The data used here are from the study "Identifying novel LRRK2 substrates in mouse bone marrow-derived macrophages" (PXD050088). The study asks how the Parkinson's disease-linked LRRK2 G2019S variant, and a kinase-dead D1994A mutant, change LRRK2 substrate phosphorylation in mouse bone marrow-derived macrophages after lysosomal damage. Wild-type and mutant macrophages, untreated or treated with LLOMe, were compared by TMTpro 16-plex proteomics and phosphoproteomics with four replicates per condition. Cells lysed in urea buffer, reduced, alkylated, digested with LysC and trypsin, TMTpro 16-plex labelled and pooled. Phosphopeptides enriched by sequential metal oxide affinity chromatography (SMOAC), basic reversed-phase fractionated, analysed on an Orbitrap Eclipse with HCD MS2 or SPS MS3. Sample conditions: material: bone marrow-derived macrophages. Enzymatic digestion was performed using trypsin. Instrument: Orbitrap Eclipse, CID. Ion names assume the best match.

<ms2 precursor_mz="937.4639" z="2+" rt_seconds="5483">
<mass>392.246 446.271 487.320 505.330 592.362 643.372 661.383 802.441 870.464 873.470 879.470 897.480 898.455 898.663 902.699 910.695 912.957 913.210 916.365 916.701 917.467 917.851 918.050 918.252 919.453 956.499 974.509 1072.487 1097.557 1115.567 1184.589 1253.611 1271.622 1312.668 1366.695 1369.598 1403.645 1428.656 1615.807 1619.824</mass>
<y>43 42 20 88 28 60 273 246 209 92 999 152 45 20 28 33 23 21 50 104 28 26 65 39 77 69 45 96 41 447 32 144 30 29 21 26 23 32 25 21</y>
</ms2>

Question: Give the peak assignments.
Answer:
y(10): 1115.57
b(4)-H3PO4: 661.38
y(7): 802.44
b(7): 1072.49
b(2): 505.33
b(7)-H3PO4: 974.51
b(1): 392.25
y(4): 446.27
y(10)-H2O: 1097.56
b(10): 1428.66
y(11)-H3PO4: 1184.59
y(12)-H3PO4: 1271.62
b(3): 592.36
y(8): 917.47
y(12): 1369.60
b(2)-H2O: 487.32

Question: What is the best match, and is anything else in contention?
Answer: [+304.2071]-SLSS[+79.9663]PTDNLELSAR
Conf.: secure, 99%
Also possible: -

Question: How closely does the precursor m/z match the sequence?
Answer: Computed m/z 937.4650, giving -1.2 ppm error.